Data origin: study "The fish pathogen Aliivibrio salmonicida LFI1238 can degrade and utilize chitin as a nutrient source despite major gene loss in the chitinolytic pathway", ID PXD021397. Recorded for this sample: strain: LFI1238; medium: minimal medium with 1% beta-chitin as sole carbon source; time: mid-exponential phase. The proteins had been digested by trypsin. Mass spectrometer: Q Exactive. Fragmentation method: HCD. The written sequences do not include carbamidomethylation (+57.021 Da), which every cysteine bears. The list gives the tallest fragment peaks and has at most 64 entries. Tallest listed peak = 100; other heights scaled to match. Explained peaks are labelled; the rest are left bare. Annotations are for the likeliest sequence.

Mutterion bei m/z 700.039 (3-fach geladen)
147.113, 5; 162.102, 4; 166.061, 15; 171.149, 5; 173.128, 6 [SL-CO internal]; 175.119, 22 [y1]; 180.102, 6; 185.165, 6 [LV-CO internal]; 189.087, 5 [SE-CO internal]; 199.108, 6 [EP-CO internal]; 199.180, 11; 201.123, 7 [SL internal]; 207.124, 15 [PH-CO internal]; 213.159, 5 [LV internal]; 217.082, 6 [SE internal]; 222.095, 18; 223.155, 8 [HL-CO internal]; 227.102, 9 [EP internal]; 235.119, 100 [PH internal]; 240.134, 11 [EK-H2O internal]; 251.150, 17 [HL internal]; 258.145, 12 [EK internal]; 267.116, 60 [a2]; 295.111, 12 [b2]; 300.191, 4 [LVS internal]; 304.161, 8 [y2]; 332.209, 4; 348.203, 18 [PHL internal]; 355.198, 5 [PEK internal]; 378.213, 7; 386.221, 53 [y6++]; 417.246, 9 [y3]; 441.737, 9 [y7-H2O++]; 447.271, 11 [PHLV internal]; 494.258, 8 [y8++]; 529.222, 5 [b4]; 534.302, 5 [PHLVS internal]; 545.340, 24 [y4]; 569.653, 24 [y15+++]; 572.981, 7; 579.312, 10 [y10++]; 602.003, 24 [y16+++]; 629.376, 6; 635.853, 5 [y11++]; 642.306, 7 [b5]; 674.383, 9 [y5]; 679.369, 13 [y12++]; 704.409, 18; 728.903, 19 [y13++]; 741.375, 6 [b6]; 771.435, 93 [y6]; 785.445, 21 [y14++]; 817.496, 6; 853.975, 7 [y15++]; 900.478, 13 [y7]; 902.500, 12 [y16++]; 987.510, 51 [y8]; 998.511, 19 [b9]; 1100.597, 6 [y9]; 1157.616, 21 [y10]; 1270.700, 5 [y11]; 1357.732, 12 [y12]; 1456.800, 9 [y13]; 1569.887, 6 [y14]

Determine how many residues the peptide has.
The peptide has 18 residues.

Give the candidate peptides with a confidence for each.
MYPHLVSLGISEPEKIER
Reliability: high, 99%